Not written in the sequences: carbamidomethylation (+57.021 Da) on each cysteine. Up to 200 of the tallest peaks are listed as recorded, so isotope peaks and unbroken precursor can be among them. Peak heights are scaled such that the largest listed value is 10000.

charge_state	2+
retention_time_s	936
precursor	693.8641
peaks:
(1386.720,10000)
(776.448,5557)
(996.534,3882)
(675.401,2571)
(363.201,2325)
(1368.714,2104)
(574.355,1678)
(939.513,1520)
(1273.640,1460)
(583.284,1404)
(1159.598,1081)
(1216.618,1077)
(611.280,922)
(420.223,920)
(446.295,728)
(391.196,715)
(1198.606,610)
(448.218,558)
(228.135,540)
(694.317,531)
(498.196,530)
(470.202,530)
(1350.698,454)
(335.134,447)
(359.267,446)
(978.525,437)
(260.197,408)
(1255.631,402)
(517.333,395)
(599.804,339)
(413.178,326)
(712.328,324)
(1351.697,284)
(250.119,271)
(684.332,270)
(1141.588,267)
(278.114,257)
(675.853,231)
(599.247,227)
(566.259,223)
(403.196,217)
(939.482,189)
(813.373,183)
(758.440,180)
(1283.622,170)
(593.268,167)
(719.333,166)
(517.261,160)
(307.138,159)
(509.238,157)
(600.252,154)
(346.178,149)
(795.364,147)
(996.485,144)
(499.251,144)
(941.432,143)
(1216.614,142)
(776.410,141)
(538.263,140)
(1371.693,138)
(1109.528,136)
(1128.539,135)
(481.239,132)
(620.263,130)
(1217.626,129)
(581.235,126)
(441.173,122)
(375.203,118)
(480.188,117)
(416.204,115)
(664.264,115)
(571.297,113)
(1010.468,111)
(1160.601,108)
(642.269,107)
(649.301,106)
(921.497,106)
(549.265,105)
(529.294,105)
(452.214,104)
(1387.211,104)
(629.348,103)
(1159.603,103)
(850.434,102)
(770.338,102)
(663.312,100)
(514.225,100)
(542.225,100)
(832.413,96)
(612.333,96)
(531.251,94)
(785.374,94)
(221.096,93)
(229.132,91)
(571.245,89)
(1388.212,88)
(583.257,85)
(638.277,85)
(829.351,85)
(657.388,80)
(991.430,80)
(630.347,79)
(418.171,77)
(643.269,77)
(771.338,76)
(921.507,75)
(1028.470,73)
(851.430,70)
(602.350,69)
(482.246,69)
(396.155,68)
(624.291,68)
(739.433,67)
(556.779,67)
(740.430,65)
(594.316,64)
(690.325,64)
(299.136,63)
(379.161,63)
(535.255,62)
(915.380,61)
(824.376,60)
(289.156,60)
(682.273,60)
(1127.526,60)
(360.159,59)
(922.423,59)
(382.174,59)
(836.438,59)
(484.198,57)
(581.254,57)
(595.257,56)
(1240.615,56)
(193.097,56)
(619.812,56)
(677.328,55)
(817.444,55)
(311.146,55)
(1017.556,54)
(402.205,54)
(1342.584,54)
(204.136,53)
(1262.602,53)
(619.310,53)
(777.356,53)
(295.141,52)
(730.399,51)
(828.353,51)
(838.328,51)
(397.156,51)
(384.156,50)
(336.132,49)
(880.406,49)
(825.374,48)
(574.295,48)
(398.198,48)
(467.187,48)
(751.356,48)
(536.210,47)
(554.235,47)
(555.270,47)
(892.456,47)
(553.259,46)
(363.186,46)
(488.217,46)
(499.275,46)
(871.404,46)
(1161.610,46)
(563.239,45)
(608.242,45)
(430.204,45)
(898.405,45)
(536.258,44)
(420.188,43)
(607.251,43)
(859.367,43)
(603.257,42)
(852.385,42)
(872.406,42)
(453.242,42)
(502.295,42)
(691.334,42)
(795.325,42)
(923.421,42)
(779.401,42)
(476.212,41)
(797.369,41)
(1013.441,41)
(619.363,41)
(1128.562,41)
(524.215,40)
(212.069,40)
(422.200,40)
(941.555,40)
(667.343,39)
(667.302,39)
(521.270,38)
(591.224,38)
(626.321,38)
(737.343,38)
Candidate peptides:
1. LGGYGYTTGASVLK (0.99)
Molecular formula: C63H99N15O20
Calculated mass: 1385.7191 Da
Share of listed intensity explained: 73%
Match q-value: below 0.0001
Protein's organism: Akkermansia muciniphila
Measured neutral mass: 1385.714 Da
Ions assigned:
b3+	228.135
y2+	260.197
int(GGY)	278.114
int(GGYG)	335.134
y3+	359.267
a4+	363.201
int(YGY)	384.156
b4+	391.196
a5+	420.223
b5-H2O+	430.204
int(GYGY)	441.173
y4+	446.295
b5+	448.218
y5+	517.333
y11-H2O++	571.297
y6+	574.355
a6+	583.284
b6-H2O+	593.268
y12-H2O++	599.804
b6+	611.280
y7-H2O+	657.388
y7+	675.401
a7+	684.332
b7+	712.328
y8-H2O+	758.440
y8+	776.448
b8-H2O+	795.364
b8+	813.373
b9-H2O+	852.385
y9-H2O+	921.497
y9+	939.513
b10+	941.432
y10-H2O+	978.525
y10+	996.534
b11+	1028.470
b12-H2O+	1109.528
b12+	1127.526
y11-H2O+	1141.588
y11+	1159.598
y11+ M+1	1160.601
y11+ M+2	1161.610
y12-H2O+	1198.606
y12+	1216.618
y12+ M+1	1217.626
b13+	1240.615
y13-H2O+	1255.631
y13+	1273.640
precursor+	1386.720

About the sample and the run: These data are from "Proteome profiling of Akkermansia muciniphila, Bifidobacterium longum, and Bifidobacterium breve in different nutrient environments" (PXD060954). The sample was obtained from Akkermansia muciniphila ATCC BAA-835. The sample: strain: ATCC BAA-835; treatment: monoculture; medium: BHI base medium; material: cell pellet; time: 24 h. The sample was digested using trypsin. Which instrument? timsTOF Pro.